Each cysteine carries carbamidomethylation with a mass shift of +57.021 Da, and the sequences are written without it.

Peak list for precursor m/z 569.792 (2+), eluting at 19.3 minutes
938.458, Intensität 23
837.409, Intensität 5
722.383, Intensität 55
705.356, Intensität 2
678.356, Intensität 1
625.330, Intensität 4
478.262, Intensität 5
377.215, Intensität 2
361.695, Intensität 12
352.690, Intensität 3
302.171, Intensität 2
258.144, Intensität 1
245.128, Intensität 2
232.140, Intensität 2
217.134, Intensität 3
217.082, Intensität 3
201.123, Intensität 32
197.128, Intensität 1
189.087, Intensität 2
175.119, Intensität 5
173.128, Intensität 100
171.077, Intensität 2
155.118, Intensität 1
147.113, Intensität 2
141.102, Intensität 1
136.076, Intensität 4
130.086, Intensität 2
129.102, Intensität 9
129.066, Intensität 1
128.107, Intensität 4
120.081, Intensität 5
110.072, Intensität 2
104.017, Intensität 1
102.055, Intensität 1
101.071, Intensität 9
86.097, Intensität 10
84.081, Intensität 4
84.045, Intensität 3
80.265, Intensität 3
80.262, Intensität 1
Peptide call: TVTDPFTTTR
ID confidence: very high
Calculated monoisotopic mass: 1137.5666 Da
Matched intensity: 80%
Bonds covered: 7 of 9
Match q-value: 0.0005
Species: Thermoclostridium stercorarium
Observed mass: 1137.569 Da
Interpreted peaks: y1+ at 175.119, y3+ at 377.215, y4+ at 478.262, y5+ at 625.330, y6+ at 722.383, y6++ at 361.695, y7+ at 837.409, y8+ at 938.458, b2+ at 201.123, b3+ at 302.171, y6-NH3+ at 705.356, y6-H2O++ at 352.690, a2+ at 173.128, internal-TD-CO at 189.087, internal-TD at 217.082, internal-PF-CO at 217.134, internal-PF at 245.128, immonium F at 120.081

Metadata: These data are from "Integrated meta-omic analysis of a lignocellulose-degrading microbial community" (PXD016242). Protease for the digest: trypsin. Instrument = Q Exactive; fragmentation = HCD.